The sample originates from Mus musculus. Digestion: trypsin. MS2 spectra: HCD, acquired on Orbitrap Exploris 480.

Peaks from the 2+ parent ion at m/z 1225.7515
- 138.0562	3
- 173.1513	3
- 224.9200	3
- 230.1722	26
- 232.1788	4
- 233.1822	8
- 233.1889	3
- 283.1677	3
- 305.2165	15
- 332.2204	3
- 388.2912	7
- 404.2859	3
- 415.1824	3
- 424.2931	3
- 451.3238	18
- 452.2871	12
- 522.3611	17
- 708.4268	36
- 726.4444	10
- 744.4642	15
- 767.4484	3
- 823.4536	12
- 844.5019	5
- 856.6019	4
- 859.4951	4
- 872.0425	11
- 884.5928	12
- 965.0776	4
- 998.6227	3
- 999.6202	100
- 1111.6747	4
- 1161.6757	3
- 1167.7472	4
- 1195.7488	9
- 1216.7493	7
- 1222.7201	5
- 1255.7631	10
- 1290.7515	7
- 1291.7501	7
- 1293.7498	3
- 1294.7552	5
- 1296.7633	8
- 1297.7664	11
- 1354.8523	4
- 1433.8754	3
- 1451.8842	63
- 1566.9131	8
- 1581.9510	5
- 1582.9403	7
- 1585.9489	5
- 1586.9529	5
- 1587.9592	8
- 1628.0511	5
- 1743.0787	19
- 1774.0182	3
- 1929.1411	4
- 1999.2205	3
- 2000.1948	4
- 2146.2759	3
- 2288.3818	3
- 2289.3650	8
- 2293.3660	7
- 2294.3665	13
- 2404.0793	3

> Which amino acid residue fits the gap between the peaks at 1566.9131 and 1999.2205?
For a gap of 432.3074, the match is lysine (K) with a TMTpro tag, with residue mass 432.3021.

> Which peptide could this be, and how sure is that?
{"(+304.21)-FK(+304.21)DPVK(+304.21)DGEAK(+304.21)": 0.99}

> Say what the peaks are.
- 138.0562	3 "?"
- 173.1513	3 "?"
- 224.9200	3 "?"
- 230.1722	26 "?"
- 232.1788	4 "?"
- 233.1822	8 "?"
- 233.1889	3 "?"
- 283.1677	3 "?"
- 305.2165	15 "intact tag"
- 332.2204	3 "?"
- 388.2912	7 "?"
- 404.2859	3 "?"
- 415.1824	3 "?"
- 424.2931	3 "a(1)"
- 451.3238	18 "y(1)"
- 452.2871	12 "b(1)"
- 522.3611	17 "y(2)"
- 708.4268	36 "y(4)"
- 726.4444	10 "y(8)²⁺"
- 744.4642	15 "int K(+304.21)DPV"
- 767.4484	3 "?"
- 823.4536	12 "y(5)"
- 844.5019	5 "?"
- 856.6019	4 "a(2)"
- 859.4951	4 "?"
- 872.0425	11 "b(7)²⁺"
- 884.5928	12 "b(2)"
- 965.0776	4 "b(9)²⁺"
- 998.6227	3 "?"
- 999.6202	100 "b(3)"
- 1111.6747	4 "?"
- 1161.6757	3 "?"
- 1167.7472	4 "a(5)"
- 1195.7488	9 "b(5)"
- 1216.7493	7 "precursor-H2O²⁺"
- 1222.7201	5 "?"
- 1255.7631	10 "y(6)"
- 1290.7515	7 "?"
- 1291.7501	7 "?"
- 1293.7498	3 "?"
- 1294.7552	5 "?"
- 1296.7633	8 "?"
- 1297.7664	11 "?"
- 1354.8523	4 "?"
- 1433.8754	3 "y(8)-H2O"
- 1451.8842	63 "y(8)"
- 1566.9131	8 "y(9)"
- 1581.9510	5 "?"
- 1582.9403	7 "?"
- 1585.9489	5 "?"
- 1586.9529	5 "?"
- 1587.9592	8 "?"
- 1628.0511	5 "b(6)"
- 1743.0787	19 "b(7)"
- 1774.0182	3 "?"
- 1929.1411	4 "b(9)"
- 1999.2205	3 "y(10)"
- 2000.1948	4 "b(10)"
- 2146.2759	3 "?"
- 2288.3818	3 "?"
- 2289.3650	8 "?"
- 2293.3660	7 "?"
- 2294.3665	13 "?"
- 2404.0793	3 "?"